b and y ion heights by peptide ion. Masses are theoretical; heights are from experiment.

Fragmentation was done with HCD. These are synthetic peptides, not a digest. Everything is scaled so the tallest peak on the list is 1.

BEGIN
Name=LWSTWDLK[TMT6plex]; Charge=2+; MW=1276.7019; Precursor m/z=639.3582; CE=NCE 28
    604.387;1.00 (y3)
    300.171;0.96 (b2)
    978.546;0.90 (y6)
    376.276;0.68 (y1)
    489.360;0.63 (y2)
    790.466;0.54 (y4)
    891.514;0.29 (y5)
    387.203;0.17 (b3)
    582.816;0.13 (y7(2+))
    395.737;0.09 (y4(2+))
    488.250;0.08 (b4)
    789.357;0.05 (b6)
    489.777;0.04 (y6(2+))
    674.330;0.04 (b5)
    902.441;0.03 (b7)
    446.260;0.02 (y5(2+))
END

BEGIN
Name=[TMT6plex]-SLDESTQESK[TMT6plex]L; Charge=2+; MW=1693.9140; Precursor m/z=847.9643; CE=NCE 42
    545.313;1.00 (b3)
    317.202;0.69 (b1)
    576.392;0.31 (y3)
    674.356;0.31 (b4)
    430.286;0.28 (b2)
    761.388;0.20 (b5)
    489.360;0.18 (y2)
    1119.537;0.18 (b8)
    705.434;0.15 (y4)
    862.436;0.13 (b6)
    990.494;0.11 (b7)
    1150.615;0.11 (y8)
    1021.573;0.07 (y7)
    934.541;0.06 (y6)
    1206.569;0.06 (b9)
END

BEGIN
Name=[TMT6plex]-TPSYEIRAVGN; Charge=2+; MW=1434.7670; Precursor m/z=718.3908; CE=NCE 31
    1105.564;1.00 (y10)
    331.218;0.67 (b1)
    807.409;0.45 (b5)
    629.373;0.30 (y6)
    538.801;0.16 (b7(2+))
    652.364;0.12 (b10(2+))
    623.853;0.07 (b9(2+))
    678.366;0.07 (b4)
    515.303;0.06 (b3)
    920.493;0.06 (b6)
    921.479;0.06 (y8)
    1008.511;0.06 (y9)
    190.082;0.04 (y2)
    574.319;0.04 (b8(2+))
    553.285;0.03 (y10(2+))
    289.151;0.02 (y3)
    360.188;0.02 (y4)
    516.289;0.02 (y5)
    133.061;0.01 (y1)
END

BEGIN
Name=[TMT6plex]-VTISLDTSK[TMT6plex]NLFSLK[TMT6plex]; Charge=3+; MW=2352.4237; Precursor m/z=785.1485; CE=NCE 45
    376.276;1.00 (y1)
    329.239;0.91 (b1)
    430.286;0.88 (b2)
    858.513;0.49 (b6)
    576.392;0.45 (y3)
    630.402;0.44 (b4)
    543.370;0.37 (b3)
    723.460;0.32 (y4)
    489.360;0.28 (y2)
    759.451;0.16 (b10(2+))
    836.544;0.16 (y5)
    950.587;0.14 (y6)
    959.561;0.12 (b7)
    748.466;0.10 (y9(2+))
    743.486;0.09 (b5)
    702.429;0.06 (b9(2+))
    889.527;0.06 (b12(2+))
    1046.593;0.06 (b8)
    815.993;0.04 (b11(2+))
    906.038;0.04 (y12(2+))
    697.942;0.03 (y8(2+))
END

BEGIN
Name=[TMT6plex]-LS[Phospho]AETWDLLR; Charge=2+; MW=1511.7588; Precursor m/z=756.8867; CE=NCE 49
    175.119;1.00 (y1)
    401.287;0.78 (y3)
    343.254;0.51 (b1)
    288.203;0.13 (y2)
    803.441;0.08 (y6)
    516.314;0.06 (y4)
    702.393;0.05 (y5)
    1003.521;0.05 (y8)
    710.332;0.03 (b4)
END

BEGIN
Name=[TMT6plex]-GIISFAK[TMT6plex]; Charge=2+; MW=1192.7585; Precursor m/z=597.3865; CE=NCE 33
    400.276;1.00 (b2)
    681.413;0.91 (y4)
    513.360;0.60 (b3)
    794.497;0.60 (y5)
    376.276;0.43 (y1)
    447.313;0.43 (y2)
    594.381;0.40 (y3)
    600.392;0.40 (b4)
    287.192;0.39 (b1)
    818.497;0.23 (b6)
    747.460;0.21 (b5)
    907.581;0.11 (y6)
END

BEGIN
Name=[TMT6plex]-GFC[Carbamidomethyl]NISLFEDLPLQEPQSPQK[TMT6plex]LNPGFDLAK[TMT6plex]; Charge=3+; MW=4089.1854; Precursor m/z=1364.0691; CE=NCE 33
    1049.607;1.00 (y15(2+))
    976.567;0.56 (y7)
    560.397;0.45 (y3)
    893.535;0.43 (y12(2+))
    1412.672;0.33 (b10)
    1283.226;0.32 (y19(2+))
    376.276;0.28 (y1)
    821.418;0.27 (b5)
    937.051;0.26 (y13(2+))
    1339.768;0.21 (y20(2+))
    1525.756;0.21 (b11)
    1021.534;0.20 (b7)
    1090.609;0.19 (y8)
    908.450;0.17 (b6)
    708.334;0.14 (b4)
    1114.128;0.14 (y16(2+))
    447.313;0.13 (y2)
    1168.602;0.11 (b8)
    675.424;0.09 (y4)
    1203.693;0.09 (y9)
    1297.645;0.09 (b9)
    1557.820;0.09 (b23(2+))
    780.979;0.08 (y10(2+))
    434.260;0.06 (b2)
    1178.157;0.06 (y17(2+))
    594.291;0.05 (b3)
    879.514;0.05 (y6)
    287.192;0.04 (b1)
    1444.257;0.04 (b21(2+))
    1500.799;0.03 (b22(2+))
    1786.063;0.03 (y12)
    1992.994;0.03 (b15)
    1461.802;0.02 (y22(2+))
    1591.879;0.02 (y24(2+))
    1735.893;0.02 (b13)
    1765.905;0.02 (b27(2+))
    1863.951;0.02 (b14)
    1001.080;0.01 (y14(2+))
    1635.395;0.01 (y25(2+))
END